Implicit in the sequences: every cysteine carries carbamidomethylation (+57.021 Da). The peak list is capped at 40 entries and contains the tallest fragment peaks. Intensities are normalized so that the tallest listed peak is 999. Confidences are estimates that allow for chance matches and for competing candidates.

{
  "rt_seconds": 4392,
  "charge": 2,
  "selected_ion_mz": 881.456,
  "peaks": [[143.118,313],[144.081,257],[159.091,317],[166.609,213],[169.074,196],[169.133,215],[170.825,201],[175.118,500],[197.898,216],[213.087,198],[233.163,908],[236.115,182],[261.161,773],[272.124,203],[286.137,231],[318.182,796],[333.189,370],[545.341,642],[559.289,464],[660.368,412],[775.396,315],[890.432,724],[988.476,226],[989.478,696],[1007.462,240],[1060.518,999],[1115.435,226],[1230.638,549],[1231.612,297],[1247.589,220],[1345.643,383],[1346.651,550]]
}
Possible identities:
#1 IFGVDGLAVDDDIVASR	confident, 99%
Modified residues: none | Theoretical neutral mass: 1760.8945 Da | Explained intensity: 68% | Protein's organism: Mycobacterium tuberculosis | Residues the ladder does not order: I1-F2, G6-L7, I13-V14, A15-S16
Ion assignments: 175.118 y1, 233.163 a2, 261.161 b2, 272.124 int(GVD), 318.182 b3, 333.189 y3, 545.341 y5, 660.368 y6, 775.396 y7, 890.432 y8, 989.478 y9, 1060.518 y10, 1230.638 y12, 1345.643 y13, 1346.651 y13 M+1

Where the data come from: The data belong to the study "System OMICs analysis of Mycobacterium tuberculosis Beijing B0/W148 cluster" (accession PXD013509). Sample species: Mycobacterium tuberculosis. Proteogenomic and multi-omics characterisation of Mycobacterium tuberculosis strain RUS_B0, a representative of the Beijing B0/W148 cluster, compared with reference strain H37Rv. Label-free proteomics of cultured cells was combined with genome and RNA-seq data to find expression differences, correct gene start sites and identify new genes; the H37Rv proteome came from a separate dataset. Sample conditions: material: cells; medium: Middlebrook 7H9 with OADC; extract: whole-cell lysate, in-gel trypsin digest. Proteins were proteolysed with trypsin. Data acquired on Q Exactive.